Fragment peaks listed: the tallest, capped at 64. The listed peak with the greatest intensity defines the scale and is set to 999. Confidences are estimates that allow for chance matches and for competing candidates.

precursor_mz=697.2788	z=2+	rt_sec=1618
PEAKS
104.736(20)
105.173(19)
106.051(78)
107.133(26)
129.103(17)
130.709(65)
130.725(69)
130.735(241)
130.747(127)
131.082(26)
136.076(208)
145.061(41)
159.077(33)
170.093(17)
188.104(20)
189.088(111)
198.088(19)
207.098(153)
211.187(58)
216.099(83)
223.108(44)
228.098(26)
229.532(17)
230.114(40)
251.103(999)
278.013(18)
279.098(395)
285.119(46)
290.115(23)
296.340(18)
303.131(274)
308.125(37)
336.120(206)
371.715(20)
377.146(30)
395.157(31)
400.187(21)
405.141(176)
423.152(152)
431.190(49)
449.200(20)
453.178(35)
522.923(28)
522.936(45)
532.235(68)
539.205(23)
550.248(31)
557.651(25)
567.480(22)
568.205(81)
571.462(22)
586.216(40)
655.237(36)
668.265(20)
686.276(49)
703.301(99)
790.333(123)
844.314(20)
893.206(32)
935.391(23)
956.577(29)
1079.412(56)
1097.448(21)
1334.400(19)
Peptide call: DYGSYSGNTQGGTS
Estimated confidence: almost certain, 99%
Other contenders: none
Calculated monoisotopic mass: 1392.5430 Da; Matched intensity: 73%; Backbone bonds with an ion: 8 of 13; Protein: Heterogeneous nuclear ribonucleoprotein U-like protein 1 (HNRNPUL1, Q9BUJ2); Location: 841-854; Protein's organism: Homo sapiens; Order taken from the database: D1-Y2, S6-N8, Q10-G12
Assignments: 106.051 [y1]; 131.082 [internal GT-CO]; 136.076 [imm. Y]; 145.061 [internal GS]; 159.077 [internal GT]; 188.104 [internal NT-CO]; 189.088 [y2-H2O]; 198.088 [internal NT-H2O]; 207.098 [y2]; 216.099 [internal NT]; 230.114 [internal TQ]; 251.103 [a2]; 279.098 [b2]; 303.131 [y4-H2O]; 308.125 [a3]; 336.120 [b3]; 395.157 [a4]; 405.141 [b4-H2O]; 423.152 [b4]; 431.190 [y5-H2O]; 449.200 [y5]; 532.235 [y6-H2O]; 550.248 [y6]; 568.205 [b5-H2O]; 586.216 [b5]; 655.237 [b6-H2O]; 703.301 [y8-H2O]; 790.333 [y9-H2O]; 844.314 [b8]; 1097.448 [y12-H2O]

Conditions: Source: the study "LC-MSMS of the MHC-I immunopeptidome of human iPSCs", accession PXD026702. This sample is of Homo sapiens origin. Peptides analyzed as is, no protease digest. Mass spectrometer: Q Exactive HF.